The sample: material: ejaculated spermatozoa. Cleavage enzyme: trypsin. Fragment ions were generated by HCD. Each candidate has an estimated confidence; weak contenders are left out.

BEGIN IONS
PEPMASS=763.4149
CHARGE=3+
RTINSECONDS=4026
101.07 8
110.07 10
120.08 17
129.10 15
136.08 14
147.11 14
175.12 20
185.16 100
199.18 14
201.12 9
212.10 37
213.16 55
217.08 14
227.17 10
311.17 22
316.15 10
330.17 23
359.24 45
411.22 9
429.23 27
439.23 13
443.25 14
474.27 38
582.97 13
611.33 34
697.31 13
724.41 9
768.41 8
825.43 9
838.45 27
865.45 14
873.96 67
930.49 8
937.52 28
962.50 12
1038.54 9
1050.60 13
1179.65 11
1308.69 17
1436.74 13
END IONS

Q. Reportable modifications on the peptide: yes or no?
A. Yes. Modification entry: deamidation on N17.

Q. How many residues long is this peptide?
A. Residues: 20.

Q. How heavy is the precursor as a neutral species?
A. Neutral mass = 3 × (m/z − 1.00728) = 2287.223 Da.

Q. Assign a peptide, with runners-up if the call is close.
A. LVTDLPNVQEEIVNIHN(+0.98)ALR (99%)

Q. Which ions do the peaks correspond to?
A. y1 = 175.12 | y3 = 359.24 | y4 = 474.27 | y5 = 611.33 | y6 = 724.41 | y7 = 838.45 | y8 = 937.52 | y9 = 1050.60 | y10 = 1179.65 | y11 = 1308.69 | y12 = 1436.74 | y13^2+ = 768.41 | y14^2+ = 825.43 | y15^2+ = 873.96 | y18^2+ = 1038.54 | b2 = 213.16 | b4 = 429.23 | y15-17^2+ = 865.45 | b4-18 = 411.22 | a2 = 185.16 | VT internal = 201.12 | PN internal = 212.10 | TD internal = 217.08 | PNV internal = 311.17 | VTD internal = 316.15 | TDL internal = 330.17 | PNVQ internal = 439.23 | PNVQEE internal = 697.31 | Q immonium = 101.07 | H immonium = 110.07